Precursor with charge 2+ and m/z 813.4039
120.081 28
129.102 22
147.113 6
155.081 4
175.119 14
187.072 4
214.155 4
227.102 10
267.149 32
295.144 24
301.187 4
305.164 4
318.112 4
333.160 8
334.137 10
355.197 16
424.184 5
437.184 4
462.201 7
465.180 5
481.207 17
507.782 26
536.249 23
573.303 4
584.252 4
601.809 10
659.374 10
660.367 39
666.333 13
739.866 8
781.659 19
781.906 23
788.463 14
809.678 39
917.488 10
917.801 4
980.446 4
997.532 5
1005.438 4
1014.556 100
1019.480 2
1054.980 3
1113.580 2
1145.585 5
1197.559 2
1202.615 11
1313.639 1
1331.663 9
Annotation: {"175.12": "y1", "660.37": "y6", "788.46": "y7", "1014.56": "y9", "507.78": "y9 2+", "1145.59": "y10", "573.30": "y10 2+", "1202.62": "y11", "601.81": "y11 2+", "1331.66": "y12", "666.33": "y12 2+", "739.87": "y13 2+", "295.14": "b2", "424.18": "b3", "481.21": "b4", "997.53": "y9-NH3", "1313.64": "y12-H2O", "267.15": "a2", "187.07": "internal EG", "227.10": "internal PE", "318.11": "internal EGM", "334.14": "internal FEG", "355.20": "internal PEK", "465.18": "internal FEGM", "120.08": "imm F"}
Sequences that fit:
#1 FFEGMPEKPSTTVR, 0.99
Elemental formula: C73H112N18O22S | Cleavages seen: 8 of 13 | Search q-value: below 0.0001 | Protein match: DNA mismatch repair protein Msh2 (Msh2, P43247) | Neutral mass: 1624.793 Da

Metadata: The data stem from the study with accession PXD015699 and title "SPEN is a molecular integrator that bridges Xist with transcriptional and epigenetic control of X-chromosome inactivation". Material from Mus musculus was analysed. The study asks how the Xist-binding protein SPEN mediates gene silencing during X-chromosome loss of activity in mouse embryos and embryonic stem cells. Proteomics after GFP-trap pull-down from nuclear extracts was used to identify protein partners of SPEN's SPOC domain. The sample: material: nuclear extract; extract: GFP-trap immunoprecipitate. Proteins were cut into peptides with trypsin. Peptides were fragmented with HCD and the spectra were recorded on Q Exactive HF-X.